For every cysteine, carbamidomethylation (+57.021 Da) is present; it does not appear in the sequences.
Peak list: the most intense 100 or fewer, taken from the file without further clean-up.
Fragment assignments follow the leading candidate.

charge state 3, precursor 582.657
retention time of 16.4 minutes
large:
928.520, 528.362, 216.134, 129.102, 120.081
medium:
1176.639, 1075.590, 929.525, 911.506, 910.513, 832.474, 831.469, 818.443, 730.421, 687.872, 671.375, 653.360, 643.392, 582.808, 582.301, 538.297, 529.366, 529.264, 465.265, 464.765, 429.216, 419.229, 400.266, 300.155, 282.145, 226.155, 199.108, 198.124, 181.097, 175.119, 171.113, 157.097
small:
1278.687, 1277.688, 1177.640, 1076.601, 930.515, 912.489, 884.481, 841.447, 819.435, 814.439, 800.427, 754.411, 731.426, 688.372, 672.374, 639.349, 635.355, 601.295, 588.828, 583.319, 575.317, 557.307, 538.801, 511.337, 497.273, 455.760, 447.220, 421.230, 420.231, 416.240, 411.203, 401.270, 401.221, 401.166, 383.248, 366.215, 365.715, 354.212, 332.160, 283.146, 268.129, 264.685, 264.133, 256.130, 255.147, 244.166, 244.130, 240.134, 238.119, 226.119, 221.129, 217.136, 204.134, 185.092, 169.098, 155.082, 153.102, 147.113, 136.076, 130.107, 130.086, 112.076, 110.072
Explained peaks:
175.12  y(1)
400.27  y(3)
528.36  y(4)
264.69  y(4)(2+)
643.39  y(5)
730.42  y(6)
365.72  y(6)(2+)
831.47  y(7)
416.24  y(7)(2+)
928.52  y(8)
464.77  y(8)(2+)
1075.59  y(9)
538.30  y(9)(2+)
1176.64  y(10)
588.83  y(10)(2+)
1277.69  y(11)
639.35  y(11)(2+)
687.87  y(12)(2+)
157.10  b(2)
244.13  b(3)
671.38  b(7)
818.44  b(8)
511.34  y(4)-NH3
814.44  y(7)-NH3
910.51  y(8)-H2O
455.76  y(8)-H2O(2+)
226.12  b(3)-H2O
354.21  b(4)-H2O
653.36  b(7)-H2O
800.43  b(8)-H2O
601.30  b(12)-NH3(2+)
129.10  a(2)
216.13  a(3)
171.11  int. PT-CO
181.10  int. PT-H2O
199.11  int. PT
226.16  int. KP
282.15  int. PTT-H2O
300.16  int. PTT
401.17  int. PTSD
529.26  int. PTSDK
120.08  immonium F
130.11  a(2) isotope
217.14  a(3) isotope
283.15  int. PTT-H2O isotope
366.22  y(6)(2+) isotope
401.27  y(3) isotope
465.27  y(8)(2+) isotope
529.37  y(4) isotope
538.80  y(9)(2+) isotope
672.37  b(7) isotope
688.37  y(12)(2+) isotope
731.43  y(6) isotope
832.47  y(7) isotope
929.53  y(8) isotope
1076.60  y(9) isotope
1177.64  y(10) isotope
1278.69  y(11) isotope
Interpretation: GVSKPTTFPTSDKPKR
Confidence: almost certain, 99%
Elemental formula: C77H128N22O24; Cleavages seen: 13 of 15; Observed mass: 1744.949 Da

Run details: Peptide fragmentation: HCD. The sample consists of synthetic peptides.